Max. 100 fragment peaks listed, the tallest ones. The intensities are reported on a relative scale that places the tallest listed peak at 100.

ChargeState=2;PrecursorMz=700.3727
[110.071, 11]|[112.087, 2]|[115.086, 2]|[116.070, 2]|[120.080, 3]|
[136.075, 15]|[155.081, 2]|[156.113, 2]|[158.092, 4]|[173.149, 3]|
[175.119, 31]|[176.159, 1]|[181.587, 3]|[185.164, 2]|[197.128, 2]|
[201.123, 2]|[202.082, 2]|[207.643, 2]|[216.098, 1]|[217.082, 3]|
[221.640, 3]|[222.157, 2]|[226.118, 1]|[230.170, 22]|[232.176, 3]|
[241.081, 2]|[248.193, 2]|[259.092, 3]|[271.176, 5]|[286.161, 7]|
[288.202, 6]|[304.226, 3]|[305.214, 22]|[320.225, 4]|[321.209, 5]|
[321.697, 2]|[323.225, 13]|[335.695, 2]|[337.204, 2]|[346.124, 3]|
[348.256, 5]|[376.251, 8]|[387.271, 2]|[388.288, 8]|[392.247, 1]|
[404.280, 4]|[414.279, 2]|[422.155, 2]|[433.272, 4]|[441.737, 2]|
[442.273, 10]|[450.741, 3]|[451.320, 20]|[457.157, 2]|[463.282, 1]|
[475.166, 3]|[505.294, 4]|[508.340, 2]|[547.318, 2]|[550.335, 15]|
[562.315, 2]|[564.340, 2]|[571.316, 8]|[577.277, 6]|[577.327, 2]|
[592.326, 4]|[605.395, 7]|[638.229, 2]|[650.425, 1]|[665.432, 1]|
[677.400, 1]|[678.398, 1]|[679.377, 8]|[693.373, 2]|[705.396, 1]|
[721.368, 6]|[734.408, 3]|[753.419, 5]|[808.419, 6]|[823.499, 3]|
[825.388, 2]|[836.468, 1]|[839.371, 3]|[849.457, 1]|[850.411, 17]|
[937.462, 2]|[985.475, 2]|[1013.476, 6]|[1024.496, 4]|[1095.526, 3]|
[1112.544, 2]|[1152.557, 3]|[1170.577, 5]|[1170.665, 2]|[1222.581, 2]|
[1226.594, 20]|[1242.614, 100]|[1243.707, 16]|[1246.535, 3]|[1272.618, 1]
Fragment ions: 175.119 y1; 305.214 tag ion; 850.411 b5; 136.075 Imm-Y; 550.335 y4; 376.251 b1; 679.377 y5; 288.202 y2; 1013.476 b6; 808.419 y6; 721.368 b4; 271.176 y2-NH3; 348.256 a1; 592.326 b3; 1024.496 y8; 158.092 y1-NH3; 475.166 internal SEEE; 346.124 internal SEE; 422.155 internal EEY; 112.087 Imm-R-NH3; 937.462 y7; 693.373 a4; 387.271 y3; 1112.544 b7; 985.475 a6; 463.282 b2
Proposed sequence: (tmtpro)-ASEEEYVIR
Certainty: secure
Competing matches: none
PTMs: a TMTpro tag on the N-terminus; Chemical formula: C55[13C]7H99N13[15N]2O21; Monoisotopic mass: 1398.7315 Da; Mass error: -0.5 ppm; Matched intensity: 32%; Backbone bonds with an ion: 8 of 8; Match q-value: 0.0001; Organism: Mus musculus; Observed mass: 1398.731 Da; Order not shown by the fragments: none

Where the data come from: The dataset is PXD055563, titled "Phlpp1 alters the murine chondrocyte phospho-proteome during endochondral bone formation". The analysed material came from Mus musculus. Sample details: material: chondrocytes; extract: total protein (unenriched); fraction: 10. Digestion: trypsin. MS/MS acquired on Orbitrap Fusion Lumos.